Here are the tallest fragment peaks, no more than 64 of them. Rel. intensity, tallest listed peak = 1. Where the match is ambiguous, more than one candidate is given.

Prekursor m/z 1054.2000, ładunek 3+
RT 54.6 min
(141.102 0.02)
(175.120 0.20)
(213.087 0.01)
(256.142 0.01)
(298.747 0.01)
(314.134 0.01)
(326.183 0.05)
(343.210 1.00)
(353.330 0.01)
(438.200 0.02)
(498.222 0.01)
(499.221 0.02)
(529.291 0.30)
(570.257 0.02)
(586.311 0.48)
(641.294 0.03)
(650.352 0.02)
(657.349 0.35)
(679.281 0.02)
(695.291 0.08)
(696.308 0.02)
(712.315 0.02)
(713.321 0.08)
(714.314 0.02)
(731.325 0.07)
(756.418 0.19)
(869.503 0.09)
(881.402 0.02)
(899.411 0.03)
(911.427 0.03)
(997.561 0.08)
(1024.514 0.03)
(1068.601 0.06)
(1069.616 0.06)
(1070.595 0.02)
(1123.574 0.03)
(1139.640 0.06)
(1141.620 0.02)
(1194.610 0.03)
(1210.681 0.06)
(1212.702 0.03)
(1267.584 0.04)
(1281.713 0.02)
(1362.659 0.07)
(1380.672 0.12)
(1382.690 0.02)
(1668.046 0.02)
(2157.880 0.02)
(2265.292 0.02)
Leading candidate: TLDGEAGSPAGPDVLPTDGQAAAAQLVAGWPAR with an M+1 precursor
Est. probability: 90%
Next best: n/a
Mods: none; Chemical formula: C137H215N39O47; Source protein: Disabled homolog 2-interacting protein (DAB2IP, Q5VWQ8); Location: 756-788; Organism: Homo sapiens; Observed mass: 3159.578 Da (M+1 peak)
Annotated peaks:
| m/z | ion |
|---|---|
| 175.120 | y1 |
| 213.087 | internal PD |
| 314.134 | internal PTD |
| 326.183 | y3-NH3 |
| 343.210 | y3 |
| 438.200 | internal PAGPD |
| 498.222 | b5-H2O |
| 529.291 | y4 |
| 570.257 | internal PTDGQA |
| 586.311 | y5 |
| 657.349 | y6 |
| 731.325 | b8 |
| 756.418 | y7 |
| 869.503 | y8 |
| 881.402 | b10-H2O |
| 899.411 | b10 |
| 997.561 | y9 |
| 1068.601 | y10 |
| 1139.640 | y11 |
| 1210.681 | y12 |
| 1267.584 | b14 |
| 1281.713 | y13 |
| 1362.659 | b15-H2O |
| 1380.672 | b15 |

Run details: Sample organism: Homo sapiens. Proteolytic enzyme: trypsin. MS/MS fragmentation: HCD.